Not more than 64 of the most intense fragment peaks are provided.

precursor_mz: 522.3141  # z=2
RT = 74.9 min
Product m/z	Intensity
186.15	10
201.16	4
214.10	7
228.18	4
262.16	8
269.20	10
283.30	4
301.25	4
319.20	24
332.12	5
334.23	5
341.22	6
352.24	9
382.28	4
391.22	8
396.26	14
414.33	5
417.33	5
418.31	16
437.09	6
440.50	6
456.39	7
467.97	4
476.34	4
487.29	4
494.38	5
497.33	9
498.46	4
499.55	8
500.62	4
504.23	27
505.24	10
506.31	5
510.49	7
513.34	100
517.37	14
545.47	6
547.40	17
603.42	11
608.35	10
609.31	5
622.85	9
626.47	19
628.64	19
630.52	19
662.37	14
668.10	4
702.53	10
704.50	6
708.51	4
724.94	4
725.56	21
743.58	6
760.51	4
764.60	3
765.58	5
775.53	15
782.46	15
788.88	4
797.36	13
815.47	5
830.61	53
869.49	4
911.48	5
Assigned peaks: 513.34 (parent-H2O++), 830.61 (y8), 319.20 (y3), 725.56 (b7), 630.52 (y6), 626.47 (b6), 418.31 (y4), 782.46 (b8), 396.26 (b4-H2O), 517.37 (y5), 186.15 (a2), 608.35 (b6-H2O), 262.16 (y2), 214.10 (b2), 743.58 (y7), 414.33 (b4), 609.31 (b6-H2O M+1), 869.49 (b9), 283.30 (b3-H2O), 764.60 (b8-H2O)
Call: [+57.0215]-GVSLIVVGSR - 60%; alternatively other - 40%

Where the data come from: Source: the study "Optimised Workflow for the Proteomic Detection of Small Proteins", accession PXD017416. The origin of the sample is Bacillus subtilis subsp. subtilis str. 168. The sample: strain: 168 trp+; material: cells; extract: trypsin digest; method: LTQ Orbitrap Elite, CID. Cleavage enzyme: trypsin. Precursor fragmentation: CID. MS2 resolution: low (0.5 m/z tolerance).